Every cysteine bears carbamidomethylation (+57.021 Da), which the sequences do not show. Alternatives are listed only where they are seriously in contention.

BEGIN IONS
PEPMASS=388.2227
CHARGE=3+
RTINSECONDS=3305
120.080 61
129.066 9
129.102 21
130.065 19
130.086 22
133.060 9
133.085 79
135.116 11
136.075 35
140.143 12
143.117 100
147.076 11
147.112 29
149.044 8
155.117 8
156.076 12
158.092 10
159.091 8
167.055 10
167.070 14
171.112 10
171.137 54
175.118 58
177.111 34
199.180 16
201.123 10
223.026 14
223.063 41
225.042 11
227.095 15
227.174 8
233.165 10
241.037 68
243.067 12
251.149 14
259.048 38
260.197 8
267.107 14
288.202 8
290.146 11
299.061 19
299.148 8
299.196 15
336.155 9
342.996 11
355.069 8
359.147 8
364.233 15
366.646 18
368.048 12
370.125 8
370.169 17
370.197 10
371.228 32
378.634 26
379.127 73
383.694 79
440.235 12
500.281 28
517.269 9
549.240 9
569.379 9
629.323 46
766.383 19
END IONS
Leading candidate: GLLLHELPDR
Est. probability: 99%
Explained intensity: 28%; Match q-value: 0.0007; Organism: Mus musculus; Neutral mass: 1161.646 Da; Cleavage: one end was not made by the enzyme
Marked peaks: a2 = 143.117; y1-NH3 = 158.092; b2 = 171.112; y1 = 175.118; y2 = 290.146; internal-LLH = 364.233; y3-NH3 = 370.169; y6(2+) = 383.694; y7(2+) = 440.235; y4 = 500.281; y5 = 629.323; y6 = 766.383

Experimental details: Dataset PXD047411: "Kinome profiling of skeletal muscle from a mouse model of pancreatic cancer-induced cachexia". The sample was prepared from Mus musculus. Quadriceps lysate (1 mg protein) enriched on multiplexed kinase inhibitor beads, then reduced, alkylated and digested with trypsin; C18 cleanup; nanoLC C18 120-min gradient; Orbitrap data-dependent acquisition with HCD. The sample: strain: C57BL/6J; material: quadriceps muscle; extract: multiplexed kinase inhibitor bead enrichment. Digested with trypsin. The instrument was Q Exactive HF, and the fragmentation method was HCD.